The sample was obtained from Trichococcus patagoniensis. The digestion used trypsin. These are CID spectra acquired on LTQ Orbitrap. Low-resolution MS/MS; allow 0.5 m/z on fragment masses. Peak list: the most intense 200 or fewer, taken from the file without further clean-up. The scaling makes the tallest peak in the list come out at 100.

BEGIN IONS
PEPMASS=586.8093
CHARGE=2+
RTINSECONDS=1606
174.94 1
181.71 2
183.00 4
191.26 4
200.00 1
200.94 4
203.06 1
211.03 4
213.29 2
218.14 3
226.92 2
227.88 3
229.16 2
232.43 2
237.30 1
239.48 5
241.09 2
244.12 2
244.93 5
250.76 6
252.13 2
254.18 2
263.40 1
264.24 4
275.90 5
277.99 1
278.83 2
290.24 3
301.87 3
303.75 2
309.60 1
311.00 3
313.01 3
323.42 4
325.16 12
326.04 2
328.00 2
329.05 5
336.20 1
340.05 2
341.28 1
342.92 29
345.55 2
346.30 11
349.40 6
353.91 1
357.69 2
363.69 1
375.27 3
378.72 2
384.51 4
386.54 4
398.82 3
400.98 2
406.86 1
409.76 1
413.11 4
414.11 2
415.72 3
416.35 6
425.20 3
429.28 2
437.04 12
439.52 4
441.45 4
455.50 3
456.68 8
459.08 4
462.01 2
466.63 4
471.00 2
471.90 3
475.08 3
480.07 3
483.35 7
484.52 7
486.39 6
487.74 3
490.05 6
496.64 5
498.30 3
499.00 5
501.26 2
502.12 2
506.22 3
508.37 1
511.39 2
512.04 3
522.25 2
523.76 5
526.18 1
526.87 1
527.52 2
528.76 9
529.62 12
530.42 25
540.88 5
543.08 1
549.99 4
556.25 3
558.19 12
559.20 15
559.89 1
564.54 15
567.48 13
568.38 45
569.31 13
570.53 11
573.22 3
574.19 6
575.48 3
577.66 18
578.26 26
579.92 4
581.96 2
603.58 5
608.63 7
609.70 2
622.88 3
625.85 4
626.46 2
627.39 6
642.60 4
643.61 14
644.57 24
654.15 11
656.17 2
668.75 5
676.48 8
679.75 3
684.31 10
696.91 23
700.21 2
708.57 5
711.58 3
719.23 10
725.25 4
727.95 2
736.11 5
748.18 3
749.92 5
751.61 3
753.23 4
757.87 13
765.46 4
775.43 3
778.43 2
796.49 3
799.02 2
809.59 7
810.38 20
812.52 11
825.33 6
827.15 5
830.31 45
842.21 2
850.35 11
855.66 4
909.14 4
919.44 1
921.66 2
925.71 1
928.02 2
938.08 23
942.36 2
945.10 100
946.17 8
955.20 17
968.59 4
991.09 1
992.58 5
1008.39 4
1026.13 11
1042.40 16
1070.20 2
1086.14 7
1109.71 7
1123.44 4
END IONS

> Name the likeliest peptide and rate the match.
1. LNDWNALQAK (confident)

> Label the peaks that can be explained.
mz,ion
218.14,y2
346.30,y3
530.42,y5
644.57,y6
830.31,y7
643.61,b5
325.16,b3-H2O
511.39,b4-H2O
810.38,b7-NH3

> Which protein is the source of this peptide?
Formate acetyltransferase (C8U37_10680, A0A2T5IM95), residues 191 to 200.

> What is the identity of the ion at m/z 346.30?
m/z: 346.30 | Ion: y3 | Description: the last 3 residues (QAK), charge 1+